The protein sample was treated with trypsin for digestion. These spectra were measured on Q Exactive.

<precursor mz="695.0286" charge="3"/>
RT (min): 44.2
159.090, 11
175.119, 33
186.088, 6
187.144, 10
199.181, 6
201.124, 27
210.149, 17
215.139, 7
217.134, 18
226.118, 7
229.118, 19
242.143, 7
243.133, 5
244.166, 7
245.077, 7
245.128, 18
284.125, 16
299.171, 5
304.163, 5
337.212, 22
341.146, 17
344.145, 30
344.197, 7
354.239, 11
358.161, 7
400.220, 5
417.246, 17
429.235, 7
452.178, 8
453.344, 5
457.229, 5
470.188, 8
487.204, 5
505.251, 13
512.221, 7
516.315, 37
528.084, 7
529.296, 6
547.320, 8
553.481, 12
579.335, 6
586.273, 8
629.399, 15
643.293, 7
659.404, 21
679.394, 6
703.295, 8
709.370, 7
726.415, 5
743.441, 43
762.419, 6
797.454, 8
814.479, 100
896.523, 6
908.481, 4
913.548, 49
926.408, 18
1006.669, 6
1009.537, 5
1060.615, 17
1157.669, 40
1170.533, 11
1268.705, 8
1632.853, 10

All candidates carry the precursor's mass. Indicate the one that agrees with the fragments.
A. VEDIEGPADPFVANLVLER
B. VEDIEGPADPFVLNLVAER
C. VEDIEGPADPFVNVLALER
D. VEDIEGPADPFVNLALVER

Candidate A. Matches among the b and y ions: 18 for A, 14 for B, 15 for C and 15 for D.

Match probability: 99%
Explained peaks:
* 814.48 = y7
* 913.55 = y8
* 743.44 = y6
* 1157.67 = y10
* 516.32 = y4
* 175.12 = y1
* 344.15 = b3
* 201.12 = a2
* 229.12 = b2
* 926.41 = b9
* 217.13 = int(PF-CO)
* 245.13 = int(PF)
* 417.25 = y3
* 341.15 = int(GPAD)
* 1060.62 = y9
* 284.13 = int(EGP)
* 629.40 = y5
* 1170.53 = b11
* 797.45 = y7-NH3
* 586.27 = b5
* 429.24 = a4
* 245.08 = int(ED)
* 215.14 = int(IE-CO)
* 344.20 = int(PFV)
* 358.16 = int(EDI)
* 643.29 = b6
* 226.12 = int(GPA)
* 186.09 = int(AN)
* 579.34 = y10(2+)
* 896.52 = y8-NH3
* 487.20 = int(EDIE)
* 299.17 = int(ANL)
* 304.16 = y2
* 726.42 = y6-NH3
* 457.23 = b4
* 400.22 = y3-NH3
* 243.13 = int(IE)